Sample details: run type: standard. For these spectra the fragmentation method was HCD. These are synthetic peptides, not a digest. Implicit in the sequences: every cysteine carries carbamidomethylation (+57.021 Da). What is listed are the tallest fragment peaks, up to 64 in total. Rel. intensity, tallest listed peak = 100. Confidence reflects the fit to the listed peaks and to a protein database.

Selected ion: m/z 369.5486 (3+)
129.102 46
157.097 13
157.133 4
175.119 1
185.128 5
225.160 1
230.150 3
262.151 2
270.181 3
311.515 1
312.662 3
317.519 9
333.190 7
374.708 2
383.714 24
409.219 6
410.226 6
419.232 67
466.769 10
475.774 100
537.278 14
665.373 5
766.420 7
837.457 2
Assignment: GVIATKQFSR
Confidence: 0.99
Not ruled out: none close
Molecular formula: C49H83N15O14
Precursor error: -0.4 ppm
Matched intensity: 96%
Precursor neutral mass: 1105.624 Da
Ions assigned:
- 475.774: y8++
- 419.232: y7++
- 129.102: a2
- 383.714: y6++
- 537.278: y4
- 157.097: b2
- 317.519: y8+++
- 333.190: y5++
- 766.420: y6
- 410.226: y7-H2O++
- 409.219: y3
- 665.373: y5
- 185.128: IA internal
- 157.133: IA-CO internal
- 230.150: TK internal
- 270.181: b3
- 837.457: y7
- 374.708: y6-H2O++
- 262.151: y2
- 175.119: y1